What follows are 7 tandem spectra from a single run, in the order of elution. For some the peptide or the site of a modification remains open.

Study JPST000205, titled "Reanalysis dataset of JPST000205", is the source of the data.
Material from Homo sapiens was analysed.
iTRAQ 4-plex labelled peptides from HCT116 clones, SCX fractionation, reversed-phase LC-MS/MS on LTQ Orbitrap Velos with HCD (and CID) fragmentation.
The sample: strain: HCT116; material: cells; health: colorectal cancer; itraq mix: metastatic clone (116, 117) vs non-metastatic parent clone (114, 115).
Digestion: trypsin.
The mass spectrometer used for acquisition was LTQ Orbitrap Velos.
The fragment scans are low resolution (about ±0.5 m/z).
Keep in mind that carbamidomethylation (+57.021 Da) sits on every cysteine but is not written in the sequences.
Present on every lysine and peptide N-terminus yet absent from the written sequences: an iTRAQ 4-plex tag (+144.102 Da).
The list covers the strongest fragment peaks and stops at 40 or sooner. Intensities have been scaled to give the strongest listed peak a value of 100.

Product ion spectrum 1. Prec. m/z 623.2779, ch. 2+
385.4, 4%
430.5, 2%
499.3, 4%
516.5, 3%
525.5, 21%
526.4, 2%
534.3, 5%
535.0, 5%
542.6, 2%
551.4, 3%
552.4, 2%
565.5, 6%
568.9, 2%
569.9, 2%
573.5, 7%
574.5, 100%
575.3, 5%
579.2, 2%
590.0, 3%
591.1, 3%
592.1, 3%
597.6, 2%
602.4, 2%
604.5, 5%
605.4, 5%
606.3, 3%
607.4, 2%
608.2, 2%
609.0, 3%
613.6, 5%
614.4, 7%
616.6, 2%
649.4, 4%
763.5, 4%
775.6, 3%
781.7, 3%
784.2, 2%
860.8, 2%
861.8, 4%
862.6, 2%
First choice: unassigned

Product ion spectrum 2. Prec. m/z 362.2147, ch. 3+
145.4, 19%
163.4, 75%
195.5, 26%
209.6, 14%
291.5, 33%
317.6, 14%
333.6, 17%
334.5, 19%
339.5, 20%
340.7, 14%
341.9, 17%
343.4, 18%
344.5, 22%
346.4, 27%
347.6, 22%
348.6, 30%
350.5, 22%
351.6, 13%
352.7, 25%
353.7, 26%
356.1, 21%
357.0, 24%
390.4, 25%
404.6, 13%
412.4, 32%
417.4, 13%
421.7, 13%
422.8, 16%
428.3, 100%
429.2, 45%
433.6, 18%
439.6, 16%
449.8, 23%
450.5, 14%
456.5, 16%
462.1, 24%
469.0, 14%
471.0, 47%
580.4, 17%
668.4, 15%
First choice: none found

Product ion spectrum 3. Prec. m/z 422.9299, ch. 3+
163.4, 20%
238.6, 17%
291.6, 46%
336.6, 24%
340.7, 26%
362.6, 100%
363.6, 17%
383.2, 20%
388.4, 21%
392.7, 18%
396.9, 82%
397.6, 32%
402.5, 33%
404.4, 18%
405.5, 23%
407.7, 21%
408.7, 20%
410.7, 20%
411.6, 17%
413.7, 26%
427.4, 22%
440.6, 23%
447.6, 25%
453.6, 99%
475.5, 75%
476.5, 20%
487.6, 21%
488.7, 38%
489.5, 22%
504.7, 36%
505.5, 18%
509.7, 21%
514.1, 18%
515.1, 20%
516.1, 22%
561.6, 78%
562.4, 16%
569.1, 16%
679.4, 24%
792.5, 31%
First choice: HQPTAIIAK
Match probability: 90%
Backbone bonds with an ion: 4 of 8
From protein: Transketolase (TKT, P29401)
Interpreted peaks:
| m/z | ion |
|---|---|
| 291.6 | y1 |
| 340.7 | b5++ |
| 362.6 | y2 |
| 363.6 | y2 13C |
| 396.9 | b6++ |
| 453.6 | b7++ |
| 475.5 | y3 |
| 476.5 | y3 13C |
| 488.7 | b8++ |
| 679.4 | b5 |
| 792.5 | b6 |

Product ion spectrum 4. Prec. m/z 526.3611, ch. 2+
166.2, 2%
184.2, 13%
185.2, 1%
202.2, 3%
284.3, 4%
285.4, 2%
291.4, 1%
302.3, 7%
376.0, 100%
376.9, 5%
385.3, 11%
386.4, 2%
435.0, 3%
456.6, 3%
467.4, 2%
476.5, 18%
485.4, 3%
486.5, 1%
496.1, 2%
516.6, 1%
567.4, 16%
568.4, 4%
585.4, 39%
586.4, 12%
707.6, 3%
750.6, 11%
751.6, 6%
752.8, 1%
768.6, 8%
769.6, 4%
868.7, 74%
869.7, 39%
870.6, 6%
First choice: not identified

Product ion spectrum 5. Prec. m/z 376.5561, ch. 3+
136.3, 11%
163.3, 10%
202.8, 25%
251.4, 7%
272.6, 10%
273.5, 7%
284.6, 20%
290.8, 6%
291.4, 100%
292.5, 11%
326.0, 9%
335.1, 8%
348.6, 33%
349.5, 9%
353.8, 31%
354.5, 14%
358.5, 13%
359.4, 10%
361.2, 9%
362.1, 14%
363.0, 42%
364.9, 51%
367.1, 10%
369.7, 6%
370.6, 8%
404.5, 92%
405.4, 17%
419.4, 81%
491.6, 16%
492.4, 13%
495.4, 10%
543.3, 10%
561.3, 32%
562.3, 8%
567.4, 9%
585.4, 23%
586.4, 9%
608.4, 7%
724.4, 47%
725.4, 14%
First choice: EVSTYIK
Match probability: 45%
Alternative assignments: LTSDYLK 15%
More than one peptide fits the precursor and some of the fragments.
Interpreted peaks for the first candidate:
| m/z | ion |
|---|---|
| 136.3 | Y immonium |
| 202.8 | y2++ |
| 284.6 | y3++ |
| 291.4 | y1 |
| 335.1 | y4++ |
| 353.8 | b5-H2O++ |
| 363.0 | b5++ |
| 404.5 | y2 |
| 405.4 | y2 13C |
| 419.4 | b6++ |
| 543.3 | b4-H2O |
| 561.3 | b4 |
| 562.3 | b4 13C |
| 567.4 | y3 |
| 724.4 | b5 |
| 725.4 | b5 13C |

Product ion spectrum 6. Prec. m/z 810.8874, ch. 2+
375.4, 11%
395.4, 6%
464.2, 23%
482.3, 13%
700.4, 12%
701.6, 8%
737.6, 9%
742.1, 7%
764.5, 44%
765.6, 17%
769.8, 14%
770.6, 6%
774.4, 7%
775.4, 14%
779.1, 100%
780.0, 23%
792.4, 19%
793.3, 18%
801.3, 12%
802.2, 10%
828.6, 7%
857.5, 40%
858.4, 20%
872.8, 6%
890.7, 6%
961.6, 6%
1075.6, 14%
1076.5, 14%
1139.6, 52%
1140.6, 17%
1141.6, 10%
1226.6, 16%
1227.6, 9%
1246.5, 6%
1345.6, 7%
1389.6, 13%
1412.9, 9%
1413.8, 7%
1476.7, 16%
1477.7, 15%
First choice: SYSPYDM(+15.99)LESIR
Match probability: 99%
Backbone bonds with an ion: 5 of 11
Interpreted peaks:
| m/z | ion |
|---|---|
| 375.4 | y3 |
| 395.4 | b2 |
| 464.2 | b3-H2O |
| 482.3 | b3 |
| 764.5 | y6 |
| 765.6 | y6 13C |
| 857.5 | b6 |
| 858.4 | b6 13C |
| 1139.6 | y9 |
| 1140.6 | y9 13C |
| 1226.6 | y10 |
| 1227.6 | y10 13C |
| 1246.5 | b9 |
| 1389.6 | y11 |

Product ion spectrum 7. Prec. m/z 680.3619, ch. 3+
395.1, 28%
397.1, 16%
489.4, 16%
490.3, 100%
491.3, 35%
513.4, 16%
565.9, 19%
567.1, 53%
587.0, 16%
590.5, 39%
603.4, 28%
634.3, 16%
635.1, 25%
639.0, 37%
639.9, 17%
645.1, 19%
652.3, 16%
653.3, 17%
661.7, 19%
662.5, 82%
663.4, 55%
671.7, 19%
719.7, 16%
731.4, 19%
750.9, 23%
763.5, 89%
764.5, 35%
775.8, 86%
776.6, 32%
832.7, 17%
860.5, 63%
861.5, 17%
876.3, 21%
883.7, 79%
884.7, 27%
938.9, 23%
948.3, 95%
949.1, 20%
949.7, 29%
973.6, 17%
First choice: ETDLQELFRPFGSISR
Match probability: 99%
Backbone bonds with an ion: 7 of 15
From protein: Eukaryotic translation initiation factor 3 subunit G (EIF3G, O75821)
Interpreted peaks:
| m/z | ion |
|---|---|
| 490.3 | b3 |
| 491.3 | b3 13C |
| 590.5 | y10++ |
| 603.4 | b4 |
| 639.0 | b9++ |
| 731.4 | b5 |
| 763.5 | y7 |
| 764.5 | y7 13C |
| 775.8 | y13++ |
| 860.5 | b6 |
| 861.5 | b6 13C |
| 883.7 | y15++ |
| 973.6 | b7 |